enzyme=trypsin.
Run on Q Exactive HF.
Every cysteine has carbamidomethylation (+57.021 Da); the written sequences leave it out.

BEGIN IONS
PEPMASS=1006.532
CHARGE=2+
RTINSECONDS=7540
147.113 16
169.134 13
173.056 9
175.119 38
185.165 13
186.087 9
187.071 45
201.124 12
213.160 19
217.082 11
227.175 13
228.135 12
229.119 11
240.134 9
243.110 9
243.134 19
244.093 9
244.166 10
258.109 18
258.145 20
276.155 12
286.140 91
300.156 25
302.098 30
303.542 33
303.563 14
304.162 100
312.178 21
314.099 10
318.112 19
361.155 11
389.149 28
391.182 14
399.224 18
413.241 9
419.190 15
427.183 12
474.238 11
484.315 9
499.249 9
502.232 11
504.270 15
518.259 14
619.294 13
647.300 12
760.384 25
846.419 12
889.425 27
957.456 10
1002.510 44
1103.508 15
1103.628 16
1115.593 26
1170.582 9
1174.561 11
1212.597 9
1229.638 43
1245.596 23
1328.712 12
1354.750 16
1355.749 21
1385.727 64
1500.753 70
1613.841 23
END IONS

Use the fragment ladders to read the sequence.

The precursor at m/z 1006.532, charge 2+, has a neutral mass of 2011.049 Da.

The y-ion series, read from the C-terminus, with a start of 19.018 (water plus a proton):
y1 175.119: +156.101 = R
y2 304.162: +129.043 = E
y3 419.190: +115.028 = D
y4 518.259: +99.069 = V
y5 647.300: +129.041 = E
y6 760.384: +113.084 = L/I
y7 889.425: +129.041 = E
y8 1002.510: +113.085 = L/I
y9 1115.593: +113.083 = L/I
y10 1229.638: +114.045 = N
y11 1328.712: +99.074 = V
y12 1385.727: +57.015 = G
y13 1500.753: +115.026 = D
y14 1613.841: +113.088 = L/I
MH+ - last y ion: 398.22 = an unresolved gap

The b series is read from the N-terminus and starts from a proton (1.007):
b ion 187.071: +186.064 = perhaps W, or A + D, or E + G (order unknown)
b ion 286.140: +99.069 = V
b ion 399.224: +113.084 = L/I

That gives {186.064}VLLDGVNLLELEVDER; these steps do not settle the rest. L stands for leucine or isoleucine, which have the same mass.

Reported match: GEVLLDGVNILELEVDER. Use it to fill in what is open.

186.064: GE, 186.064 by calculation
The whole peptide comes to 2011.047 Da, against 2011.049 measured.

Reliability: 0.99
Fragment ions:
internal-DG: 173.056
y1: 175.119
internal-VL-CO: 185.165
b2: 187.071
internal-EV-CO: 201.124
internal-VL: 213.160
internal-LL: 227.175
internal-NI: 228.135
internal-EV: 229.119
internal-LE: 243.134
a3: 258.145
b3: 286.140
y2: 304.162
b4: 399.224
y3: 419.190
y4: 518.259
y5: 647.300
y6: 760.384
y7: 889.425
y8: 1002.510
y9: 1115.593
y10: 1229.638
y11: 1328.712
y12: 1385.727
y13: 1500.753
y14: 1613.841
Likely interfering peptide: MADAILEGQQGVSNEEVAAEQNIDLDEK (3+), giving y1 147.113, y2 276.155, b3 318.112, b4 389.149, y3 391.182, b5 502.232, y4 504.270, y5 619.294, y7 846.419, y10 1174.561, y11 1245.596